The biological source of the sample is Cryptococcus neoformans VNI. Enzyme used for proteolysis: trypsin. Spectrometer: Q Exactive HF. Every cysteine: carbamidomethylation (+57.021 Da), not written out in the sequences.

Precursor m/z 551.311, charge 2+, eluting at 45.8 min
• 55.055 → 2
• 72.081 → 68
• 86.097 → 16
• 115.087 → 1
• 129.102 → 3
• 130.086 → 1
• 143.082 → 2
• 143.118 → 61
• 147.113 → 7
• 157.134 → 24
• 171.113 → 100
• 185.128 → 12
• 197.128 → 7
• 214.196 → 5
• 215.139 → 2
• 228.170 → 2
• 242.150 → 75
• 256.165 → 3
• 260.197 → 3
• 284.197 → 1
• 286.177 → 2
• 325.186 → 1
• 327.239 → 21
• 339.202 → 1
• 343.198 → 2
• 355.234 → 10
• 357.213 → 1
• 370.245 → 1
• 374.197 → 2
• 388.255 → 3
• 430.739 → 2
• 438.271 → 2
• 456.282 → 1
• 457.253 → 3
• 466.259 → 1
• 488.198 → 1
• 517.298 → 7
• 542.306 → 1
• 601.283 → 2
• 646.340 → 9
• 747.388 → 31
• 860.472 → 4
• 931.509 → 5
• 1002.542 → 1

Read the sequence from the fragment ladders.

At charge 2+, a precursor m/z of 551.311 gives a neutral mass of 1100.607 Da.

Reading the y ions from the C-terminus, with water plus a proton (19.018) as the start:
y1 147.113: +128.095 = K
y2 260.197: +113.084 = L/I
y3 388.255: +128.058 = Q
y4 517.298: +129.043 = E
y5 646.340: +129.042 = E
y6 747.388: +101.048 = T
y7 860.472: +113.084 = L/I
y8 931.509: +71.037 = A
y9 1002.542: +71.033 = A
Last y -> MH+ (whole peptide): 99.07 = V

b-ion ladder, read starting at the N-terminus, from a single proton (1.007):
b2 171.113: +170.106 = maybe A + V, or G + L/I; order not shown
b3 242.150: +71.037 = A
b4 355.234: +113.084 = L/I
b5 456.282: +101.048 = T

The matched peptide reads VAAITEEQLK and has a calculated mass of 1100.608 Da. Caveat: nothing in these steps tells L from I.

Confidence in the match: 99%
Fragment ions: 147.11 = y1+, 260.20 = y2+, 388.26 = y3+, 517.30 = y4+, 646.34 = y5+, 747.39 = y6+, 374.20 = y6++, 860.47 = y7+, 430.74 = y7++, 931.51 = y8+, 466.26 = y8++, 1002.54 = y9+, 171.11 = b2+, 242.15 = b3+, 355.23 = b4+, 456.28 = b5+, 129.10 = y1-H2O+, 130.09 = y1-NH3+, 370.25 = y3-H2O+, 457.25 = y8-H2O++, 438.27 = b5-H2O+, 143.12 = a2+, 327.24 = a4+, 542.31 = precursor-H2O++, 115.09 = internal-AA-CO, 143.08 = internal-AA, 157.13 = internal-AI-CO, 185.13 = internal-AI, 197.13 = internal-IT-H2O, 215.14 = internal-IT, 256.17 = internal-AAI, 286.18 = internal-AIT, 357.21 = internal-AAIT, 488.20 = internal-TEEQ, 72.08 = Imm-V, 86.10 = Imm-L/I